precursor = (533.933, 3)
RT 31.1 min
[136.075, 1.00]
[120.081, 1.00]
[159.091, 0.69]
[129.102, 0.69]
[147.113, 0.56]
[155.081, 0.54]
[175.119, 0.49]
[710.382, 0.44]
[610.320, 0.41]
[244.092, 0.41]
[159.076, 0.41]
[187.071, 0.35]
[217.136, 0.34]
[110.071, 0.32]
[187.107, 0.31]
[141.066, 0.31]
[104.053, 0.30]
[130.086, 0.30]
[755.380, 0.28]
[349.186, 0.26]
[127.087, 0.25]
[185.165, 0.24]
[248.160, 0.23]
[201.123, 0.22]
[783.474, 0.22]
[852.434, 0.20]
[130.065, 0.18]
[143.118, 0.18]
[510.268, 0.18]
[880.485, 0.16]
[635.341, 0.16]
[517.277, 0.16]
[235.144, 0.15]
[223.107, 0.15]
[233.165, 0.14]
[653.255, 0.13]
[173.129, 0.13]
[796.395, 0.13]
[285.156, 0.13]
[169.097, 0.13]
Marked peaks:
* 147.11 = y1 +K
* 248.16 = y2 +T
* 610.32 = y6
* 796.40 = y7 +W
* 187.07 = b2 +AD
* 129.10 = y1-H2O
* 130.09 = y1-NH3
* 159.08 = a2
* 349.19 = internal PGPP
* 517.28 = internal PGPPPA
* 136.08 = Y immonium
* 159.09 = W immonium
Best hit: ADPGPPPATWGAYATK
Match confidence: 90%
Next best: none found
Modified residues: none; Chemical formula: C74H106N18O22; Backbone bonds with an ion: 5 of 15; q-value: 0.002; From protein: C3H1-type domain-containing protein (PCOR1329_LOCUS59552, A0ABN9VP21); Observed mass: 1598.777 Da; Residues whose order the peaks leave open: A1-D2, P3-T9, G11-A14

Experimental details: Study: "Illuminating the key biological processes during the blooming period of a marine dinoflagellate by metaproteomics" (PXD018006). Sample: Prorocentrum donghaiense. Metaproteomic comparison of field-collected cells of the bloom-forming marine dinoflagellate Prorocentrum donghaiense at non-bloom, mid-bloom and late-bloom stages, asking how high biomass growth is sustained under low CO2 and inorganic nutrients. The deposited runs appear to be high-pH fractions of peptide samples. Proteins were digested with trypsin. Setup: Q Exactive HF, HCD.